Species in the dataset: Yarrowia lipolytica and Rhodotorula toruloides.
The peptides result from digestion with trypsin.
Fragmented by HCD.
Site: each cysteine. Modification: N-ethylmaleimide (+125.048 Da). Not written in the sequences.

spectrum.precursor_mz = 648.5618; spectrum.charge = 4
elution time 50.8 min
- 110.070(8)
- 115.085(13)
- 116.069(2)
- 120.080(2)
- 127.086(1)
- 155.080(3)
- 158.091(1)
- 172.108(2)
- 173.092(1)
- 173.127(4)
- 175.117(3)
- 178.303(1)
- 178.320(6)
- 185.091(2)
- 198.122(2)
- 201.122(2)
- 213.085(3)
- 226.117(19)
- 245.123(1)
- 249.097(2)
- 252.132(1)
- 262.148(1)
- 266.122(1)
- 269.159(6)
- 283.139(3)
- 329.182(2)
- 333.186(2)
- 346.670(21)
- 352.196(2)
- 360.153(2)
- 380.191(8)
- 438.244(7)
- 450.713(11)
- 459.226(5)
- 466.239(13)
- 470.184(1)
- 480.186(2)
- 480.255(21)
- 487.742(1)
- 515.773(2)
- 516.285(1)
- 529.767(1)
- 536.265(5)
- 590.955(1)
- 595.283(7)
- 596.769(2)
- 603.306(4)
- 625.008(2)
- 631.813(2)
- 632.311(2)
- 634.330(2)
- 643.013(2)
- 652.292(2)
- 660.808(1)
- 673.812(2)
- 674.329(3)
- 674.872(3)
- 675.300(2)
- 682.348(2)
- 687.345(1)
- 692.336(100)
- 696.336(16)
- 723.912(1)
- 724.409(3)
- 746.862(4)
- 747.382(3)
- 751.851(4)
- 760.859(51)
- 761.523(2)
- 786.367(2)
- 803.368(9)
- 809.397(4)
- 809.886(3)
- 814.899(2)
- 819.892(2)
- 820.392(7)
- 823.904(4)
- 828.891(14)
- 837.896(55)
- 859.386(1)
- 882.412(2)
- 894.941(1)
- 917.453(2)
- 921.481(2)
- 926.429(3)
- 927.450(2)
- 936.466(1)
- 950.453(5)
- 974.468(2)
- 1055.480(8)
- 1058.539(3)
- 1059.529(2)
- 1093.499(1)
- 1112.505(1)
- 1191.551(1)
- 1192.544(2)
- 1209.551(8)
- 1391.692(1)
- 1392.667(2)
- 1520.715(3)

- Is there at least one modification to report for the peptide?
  No, nothing to report.

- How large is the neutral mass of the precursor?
  Multiplying (m/z − 1.00728) by 4 gives a neutral mass of 2590.218 Da.

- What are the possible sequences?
  SLQHPALSSHFGEEPGPQPDFASR
P(correct): 99%

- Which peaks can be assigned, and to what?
  110.070 (imm. H), 120.080 (imm. F), 127.086 (int. PG-CO), 155.080 (int. PG), 158.091 (y1-NH3), 173.127 (a2), 175.117 (y1), 185.091 (int. PD-CO), 198.122 (int. PQ-CO), 201.122 (b2), 213.085 (int. PD), 226.117 (int. PQ), 245.123 (y2-NH3), 252.132 (int. PGP), 262.148 (y2), 266.122 (int. QH), 283.139 (int. GPQ), 329.182 (b3), 333.186 (y3), 346.670 (y6(2+)), 360.153 (int. PDF), 380.191 (int. PGPQ), 438.244 (a4), 450.713 (y8-NH3(2+)), 459.226 (y8(2+)), 466.239 (b4), 480.255 (y4), 487.742 (y9(2+)), 529.767 (b10(2+)), 536.265 (y10(2+)), 595.283 (y5), 603.306 (b11(2+)), 631.813 (b12(2+)), 632.311 (b12(2+) M+1), 634.330 (b6), 674.329 (y6-H2O), 675.300 (y6-NH3), 692.336 (y6), 696.336 (b13(2+)), 751.851 (b14-H2O(2+)), 760.859 (b14(2+)), 803.368 (y7-NH3), 809.397 (b15(2+)), 820.392 (y7), 828.891 (b16-H2O(2+)), 837.896 (b16(2+)), 917.453 (y8), 921.481 (b9), 950.453 (b18(2+)), 974.468 (y9), 1058.539 (b10), 1391.692 (b13), 1520.715 (b14)

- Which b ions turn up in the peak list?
  b2, b3, b4, b6, b9, b10, b11, b12, b13, b14, b15, b16 and b18.

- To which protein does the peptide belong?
  Uncharacterized protein (FGENESH: predicted gene_14.201, A0A0K3CQR2, Rhodotorula toruloides), residues 1003 to 1026.

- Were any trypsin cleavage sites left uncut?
  No.